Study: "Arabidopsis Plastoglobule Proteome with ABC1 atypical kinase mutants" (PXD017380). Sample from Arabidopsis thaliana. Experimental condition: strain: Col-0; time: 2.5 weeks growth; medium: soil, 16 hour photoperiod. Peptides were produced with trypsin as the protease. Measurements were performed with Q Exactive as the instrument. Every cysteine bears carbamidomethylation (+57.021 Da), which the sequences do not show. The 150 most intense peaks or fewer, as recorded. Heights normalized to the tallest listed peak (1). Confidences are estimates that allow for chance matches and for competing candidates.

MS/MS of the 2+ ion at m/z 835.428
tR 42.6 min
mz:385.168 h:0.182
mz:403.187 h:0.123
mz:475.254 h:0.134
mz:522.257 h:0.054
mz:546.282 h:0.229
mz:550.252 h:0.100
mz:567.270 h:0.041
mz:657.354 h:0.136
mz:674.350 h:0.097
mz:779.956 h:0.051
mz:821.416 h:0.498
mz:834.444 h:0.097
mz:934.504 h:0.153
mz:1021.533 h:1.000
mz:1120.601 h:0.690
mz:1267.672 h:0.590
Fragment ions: 475.254: y4, 674.350: y6 +QA, 821.416: y7 +F, 934.504: y8 +I, 1021.533: y9 +S, 1120.601: y10 +V, 1267.672: y11 +F, 403.187: b4, 550.252: b5 +F, 385.168: b4-H2O, 522.257: a5
Possible identities:
  DSSLFVSIFQAQAEK (high)
Mods: none
Elemental formula: C75H116N18O25
Calculated monoisotopic mass: 1668.8359 Da
Explained intensity: 87%
Backbone bonds with an ion: 7 of 14
Measured neutral mass: 1668.841 Da
Order not fixed by the main ion series: D1-L4, Q10-A11, Q12-K15